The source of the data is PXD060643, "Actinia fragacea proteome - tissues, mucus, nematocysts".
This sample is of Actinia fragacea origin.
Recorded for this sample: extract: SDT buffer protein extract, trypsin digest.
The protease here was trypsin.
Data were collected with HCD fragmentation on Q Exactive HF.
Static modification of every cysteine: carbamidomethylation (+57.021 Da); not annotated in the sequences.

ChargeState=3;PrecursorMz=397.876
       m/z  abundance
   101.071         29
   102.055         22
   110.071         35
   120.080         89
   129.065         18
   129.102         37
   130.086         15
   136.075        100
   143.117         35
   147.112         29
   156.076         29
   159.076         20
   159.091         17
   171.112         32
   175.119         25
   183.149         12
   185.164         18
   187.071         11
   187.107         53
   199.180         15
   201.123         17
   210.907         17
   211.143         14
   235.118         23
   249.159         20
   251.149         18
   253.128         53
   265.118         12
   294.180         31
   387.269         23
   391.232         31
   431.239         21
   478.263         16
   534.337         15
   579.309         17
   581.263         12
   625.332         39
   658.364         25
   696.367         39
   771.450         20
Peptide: AGEYLNLHFK, 0.99
Monoisotopic mass: 1190.6084 Da | Bond coverage: 6 of 9 | Peptide ends: one end was not made by the enzyme
Peak identities: y1 147.112, y2 294.180, y3 431.239, y5 658.364, y6 771.450, b2 129.065, y1-H2O 129.102, y1-NH3 130.086, a2 101.071, immonium E 102.055, immonium H 110.071, immonium F 120.080, immonium Y 136.075